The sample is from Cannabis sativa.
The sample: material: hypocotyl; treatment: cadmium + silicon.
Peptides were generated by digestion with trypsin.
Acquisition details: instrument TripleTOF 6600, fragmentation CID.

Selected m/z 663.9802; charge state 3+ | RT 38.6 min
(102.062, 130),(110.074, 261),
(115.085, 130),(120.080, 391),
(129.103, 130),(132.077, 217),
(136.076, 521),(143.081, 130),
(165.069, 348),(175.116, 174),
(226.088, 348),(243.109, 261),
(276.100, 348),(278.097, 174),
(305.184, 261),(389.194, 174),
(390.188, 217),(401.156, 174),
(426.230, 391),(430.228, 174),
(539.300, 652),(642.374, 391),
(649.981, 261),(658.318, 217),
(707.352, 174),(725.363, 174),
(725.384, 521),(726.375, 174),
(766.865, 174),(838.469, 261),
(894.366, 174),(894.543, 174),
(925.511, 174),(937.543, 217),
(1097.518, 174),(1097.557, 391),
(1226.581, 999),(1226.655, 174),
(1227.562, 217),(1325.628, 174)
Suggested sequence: NQDGYSVEGDSLWLHNR
Assignment confidence: 99%
Mods: none | Monoisotopic mass: 1988.8977 Da | Precursor mass error: +10.6 ppm | Share of listed intensity explained: 39% | Bonds covered: 8 of 16 | Precursor neutral mass: 1988.919 Da | Order not shown by the fragments: N1-Q2, D3-V7, G9-D10, L14-N16
Assigned peaks: 175.116: y1; 539.300: y4; 725.384: y5; 838.469: y6; 925.511: y7; 1097.557: y9; 1226.581: y10; 243.109: b2; 110.074: Imm-H; 136.076: Imm-Y